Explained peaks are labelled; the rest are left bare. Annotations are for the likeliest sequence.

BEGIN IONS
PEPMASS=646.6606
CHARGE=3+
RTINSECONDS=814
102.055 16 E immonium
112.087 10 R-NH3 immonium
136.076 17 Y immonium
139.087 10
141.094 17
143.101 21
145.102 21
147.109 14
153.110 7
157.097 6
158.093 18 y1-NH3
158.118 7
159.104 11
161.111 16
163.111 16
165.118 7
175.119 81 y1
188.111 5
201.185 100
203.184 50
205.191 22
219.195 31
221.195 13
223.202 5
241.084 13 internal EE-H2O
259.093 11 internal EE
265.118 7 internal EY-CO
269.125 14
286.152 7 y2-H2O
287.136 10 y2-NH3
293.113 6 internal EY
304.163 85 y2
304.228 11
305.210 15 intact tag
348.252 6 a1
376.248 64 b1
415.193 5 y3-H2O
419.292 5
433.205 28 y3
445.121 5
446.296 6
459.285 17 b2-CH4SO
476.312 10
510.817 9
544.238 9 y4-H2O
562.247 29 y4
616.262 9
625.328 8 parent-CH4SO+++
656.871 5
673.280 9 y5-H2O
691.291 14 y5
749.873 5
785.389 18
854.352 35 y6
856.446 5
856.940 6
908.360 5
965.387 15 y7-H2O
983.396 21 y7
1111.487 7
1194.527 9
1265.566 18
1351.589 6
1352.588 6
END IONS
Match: [+304.2054]-AM[+15.9949]K[+304.2054]EYEEEER, near certain, 99%
PTMs: an iTRAQ 8-plex tag on the N-terminus, oxidation on M2 and an iTRAQ 8-plex tag on K3 | Chemical formula: C68[13C]14H132N20[15N]2O29S | Mass error: -3.2 ppm | Bonds covered: 8 of 9 | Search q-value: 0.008 | Observed mass: 1936.960 Da | Order not shown by the fragments: M2-K3

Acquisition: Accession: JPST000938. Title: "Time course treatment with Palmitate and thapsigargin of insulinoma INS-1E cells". The sample derives from Rattus rattus. Conditions of this sample: material: INS-1E insulinoma cells; strain: INS-1E. Proteins were digested with trypsin. Instrument = LTQ Orbitrap Velos; fragmentation = HCD.